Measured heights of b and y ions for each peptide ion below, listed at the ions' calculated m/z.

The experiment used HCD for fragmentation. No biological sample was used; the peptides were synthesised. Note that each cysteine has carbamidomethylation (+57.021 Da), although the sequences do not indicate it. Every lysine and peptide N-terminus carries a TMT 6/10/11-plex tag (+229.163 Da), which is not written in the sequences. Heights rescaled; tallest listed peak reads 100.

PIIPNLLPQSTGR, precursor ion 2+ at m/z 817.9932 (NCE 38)
<pre>
175.119(10.0) [y1]
232.140(3.0) [y2]
327.223(4.0) [b1]
333.188(3.0) [y3]
420.220(4.0) [y4]
440.307(100.0) [b2]
553.391(75.0) [b3]
645.331(21.0) [y6]
758.416(6.0) [y7]
764.487(11.0) [b5]
871.500(3.0) [y8]
877.571(12.0) [b6]
985.543(3.0) [y9]
990.655(12.0) [b7]
1082.595(74.0) [y10]
1195.679(13.0) [y11]
1308.763(4.0) [y12]
</pre>

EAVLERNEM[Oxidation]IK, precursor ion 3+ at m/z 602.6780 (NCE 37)
<pre>
245.184(1.3) [y2++]
359.213(41.0) [b1]
376.276(100.0) [y1]
383.223(2.6) [y4++]
430.250(41.0) [b2]
464.277(35.9) [b6++]
489.360(62.8) [y2]
518.295(11.5) [y6++]
521.298(15.4) [b7++]
529.318(89.7) [b3]
585.819(56.4) [b8++]
636.395(17.9) [y3]
639.358(6.4) [y8++]
642.402(71.8) [b4]
659.337(6.4) [b9++]
688.892(3.8) [y9++]
715.879(6.4) [b10++]
724.411(15.4) [y10++]
765.438(10.3) [y4]
771.445(65.4) [b5]
879.481(6.4) [y5]
927.546(2.6) [b6]
1170.632(3.8) [b8]
1430.751(19.2) [b10]
</pre>

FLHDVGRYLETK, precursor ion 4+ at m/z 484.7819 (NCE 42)
<pre>
314.194(15.0) [b3++]
352.205(5.0) [b7+++]
371.708(32.0) [b4++]
376.276(22.0) [y1]
377.239(97.0) [b1]
421.242(2.0) [b5++]
449.753(2.0) [b6++]
477.323(28.0) [y2]
482.935(5.0) [y10+++]
490.323(100.0) [b2]
527.803(5.0) [b7++]
548.322(19.0) [y7++]
597.856(48.0) [y8++]
606.366(17.0) [y3]
609.335(1.0) [b8++]
627.382(2.0) [b3]
655.369(39.0) [y9++]
665.877(1.0) [b9++]
719.450(7.0) [y4]
723.899(5.0) [y10++]
730.398(2.0) [b10++]
742.409(7.0) [b4]
780.922(1.0) [b11++]
882.513(7.0) [y5]
</pre>

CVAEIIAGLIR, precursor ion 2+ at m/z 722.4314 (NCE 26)
<pre>
175.119(100.0) [y1]
390.201(90.0) [b1]
489.269(73.0) [b2]
529.346(27.0) [y5]
560.306(25.0) [b3]
642.430(20.0) [y6]
689.349(72.0) [b4]
755.514(50.0) [y7]
802.433(53.0) [b5]
884.556(29.0) [y8]
915.517(52.0) [b6]
955.594(82.0) [y9]
986.554(39.0) [b7]
1054.662(78.0) [y10]
1156.660(42.0) [b9]
1269.744(63.0) [b10]
</pre>

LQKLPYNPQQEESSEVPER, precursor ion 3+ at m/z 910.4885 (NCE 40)
<pre>
175.119(52.0) [y1]
304.162(3.0) [y2]
343.254(30.0) [b1]
401.214(54.0) [y3]
414.789(69.0) [b3++]
471.331(100.0) [b4++]
500.283(46.0) [y4]
519.857(10.0) [b5++]
601.389(21.0) [b6++]
629.325(7.0) [y5]
658.411(64.0) [b7++]
706.937(5.0) [b8++]
707.826(2.0) [y12++]
716.357(11.0) [y6]
770.966(10.0) [b9++]
803.389(37.0) [y7]
828.571(43.0) [b3]
834.995(2.0) [b10++]
899.517(2.0) [b11++]
932.432(28.0) [y8]
941.655(35.0) [b4]
964.038(2.0) [b12++]
1038.708(2.0) [b5]
1061.475(28.0) [y9]
1189.533(25.0) [y10]
1201.771(7.0) [b6]
1315.814(15.0) [b7]
1414.645(36.0) [y12]
1528.687(4.0) [y13]
1788.803(6.0) [y15]
</pre>

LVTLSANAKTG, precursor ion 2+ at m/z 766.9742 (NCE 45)
<pre>
343.254(100.0) [b1]
442.323(37.0) [b2]
534.345(9.0) [y3]
543.370(39.0) [b3]
605.382(6.0) [y4]
656.454(10.0) [b4]
719.425(5.0) [y5]
743.486(10.0) [b5]
790.462(4.0) [y6]
814.524(5.0) [b6]
877.494(5.0) [y7]
928.567(5.0) [b7]
990.578(2.0) [y8]
999.604(1.0) [b8]
1091.626(2.0) [y9]
</pre>

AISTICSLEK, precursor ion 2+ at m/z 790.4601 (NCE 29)
<pre>
301.207(83.0) [b1]
376.276(90.0) [y1]
414.291(100.0) [b2]
501.323(40.0) [b3]
505.318(46.0) [y2]
602.371(40.0) [b4]
618.402(16.0) [y3]
705.434(34.0) [y4]
715.455(69.0) [b5]
865.465(97.0) [y5]
875.486(24.0) [b6]
962.518(17.0) [b7]
978.549(43.0) [y6]
1075.602(19.0) [b8]
1079.597(41.0) [y7]
1166.629(96.0) [y8]
1204.645(45.0) [b9]
1279.713(59.0) [y9]
</pre>

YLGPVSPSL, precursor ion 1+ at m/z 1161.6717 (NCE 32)
<pre>
219.134(5.0) [y2]
316.187(32.0) [y3]
393.234(81.0) [b1]
403.219(22.0) [y4]
506.318(88.0) [b2]
563.339(83.0) [b3]
599.340(12.0) [y6]
656.361(12.0) [y7]
660.392(13.0) [b4]
759.460(82.0) [b5]
769.445(6.0) [y8]
846.492(100.0) [b6]
943.545(2.0) [b7]
1030.577(11.0) [b8]
</pre>

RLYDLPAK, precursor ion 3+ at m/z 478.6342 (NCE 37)
<pre>
193.639(4.0) [b1++]
250.181(2.0) [b2++]
272.686(12.0) [y3++]
331.713(3.0) [b3++]
376.276(36.0) [y1]
386.271(2.0) [b1]
389.226(100.0) [b4++]
445.768(4.0) [b5++]
447.313(19.0) [y2]
494.295(3.0) [b6++]
529.813(1.0) [b7++]
544.366(24.0) [y3]
657.450(7.0) [y4]
777.446(7.0) [b4]
890.530(1.0) [b5]
</pre>

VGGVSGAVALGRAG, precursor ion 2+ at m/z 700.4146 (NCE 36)
<pre>
147.076(4.0) [y2]
303.178(3.0) [y3]
329.239(76.0) [b1]
360.199(13.0) [y4]
386.260(21.0) [b2]
443.282(23.0) [b3]
473.283(11.0) [y5]
542.350(25.0) [b4]
544.320(13.0) [y6]
627.380(61.0) [b12++]
629.382(14.0) [b5]
643.389(10.0) [y7]
662.899(9.0) [b13++]
686.403(24.0) [b6]
714.426(6.0) [y8]
757.441(71.0) [b7]
771.447(14.0) [y9]
856.509(42.0) [b8]
858.479(35.0) [y10]
927.546(54.0) [b9]
957.548(5.0) [y11]
1014.569(17.0) [y12]
1040.630(8.0) [b10]
1071.591(100.0) [y13]
1097.652(7.0) [b11]
</pre>

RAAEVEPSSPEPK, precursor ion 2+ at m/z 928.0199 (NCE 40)
<pre>
376.276(11.0) [y1]
386.271(12.0) [b1]
443.253(3.0) [b6++]
457.308(2.0) [b2]
473.328(100.0) [y2]
491.780(2.0) [b7++]
528.346(3.0) [b3]
602.371(3.0) [y3]
657.388(17.0) [b4]
691.859(2.0) [b11++]
699.424(21.0) [y4]
756.457(5.0) [b5]
786.456(6.0) [y5]
873.488(2.0) [y6]
885.499(33.0) [b6]
970.541(18.0) [y7]
1069.584(2.0) [b8]
1099.583(4.0) [y8]
1156.616(5.0) [b9]
1382.711(17.0) [b11]
</pre>